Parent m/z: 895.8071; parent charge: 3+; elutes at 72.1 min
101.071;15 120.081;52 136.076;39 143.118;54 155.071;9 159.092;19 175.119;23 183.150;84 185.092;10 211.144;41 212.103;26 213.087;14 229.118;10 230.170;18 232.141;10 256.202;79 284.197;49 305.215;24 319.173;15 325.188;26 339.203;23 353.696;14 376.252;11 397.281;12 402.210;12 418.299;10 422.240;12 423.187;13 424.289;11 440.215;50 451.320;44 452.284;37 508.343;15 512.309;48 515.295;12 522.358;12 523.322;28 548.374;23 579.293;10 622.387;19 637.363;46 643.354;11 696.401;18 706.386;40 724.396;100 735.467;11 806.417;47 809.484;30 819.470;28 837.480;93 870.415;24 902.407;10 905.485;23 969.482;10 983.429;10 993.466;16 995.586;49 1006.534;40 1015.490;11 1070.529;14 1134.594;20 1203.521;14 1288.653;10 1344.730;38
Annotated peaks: y1 at 175.12, y2 at 232.14, y3 at 319.17, y5 at 579.29, y7 at 870.42, y8 at 969.48, y9 at 1070.53, b1 at 452.28, b2 at 523.32, b3 at 637.36, b4 at 724.40, b5 at 837.48, y4-CH4SO at 402.21, y5-CH4SO at 515.30, y6-CH4SO at 643.35, y7-CH4SO at 806.42, y8-CH4SO at 905.49, y9-CH4SO at 1006.53, y10-CH4SO at 1134.59, y12-CH4SO at 1344.73, b4-H2O at 706.39, b5-H2O at 819.47, a1 at 424.29, a4 at 696.40, a5 at 809.48, internal PIN at 325.19, internal PLQ at 339.20, internal PIND at 440.22, immonium Q at 101.07, immonium F at 120.08, immonium Y at 136.08, intact tag at 305.22
Candidates, best first:
1. (+304.21)-FANSLPINDPLQTVYQLM(+15.99)SGR selected as M+1: almost certain, 98%
PTMs: a TMTpro tag on the N-terminus and oxidation on M18
Elemental formula: C113[13C]7H191N29[15N]2O36S
Protein match: Protein transport protein Sec16A (SEC16A, O15027)
Protein's organism: Homo sapiens
Neutral mass: 2684.399 Da (M+1 peak)

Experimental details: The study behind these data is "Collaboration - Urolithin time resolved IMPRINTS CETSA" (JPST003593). Sample from Homo sapiens. Time-resolved IMPRINTS-CETSA was used to profile changes in protein thermal stability and abundance in HEK293 cells treated with urolithin. Cells from three biological replicates treated with DMSO or urolithin for 30 min, 2 h, 6 h and 12 h were heated and multiplexed with TMT16 labels, and each multiplex was fractionated before LC-MS. Digest: trypsin. The peptide ions were fragmented by HCD; the mass spectrometer was Q Exactive.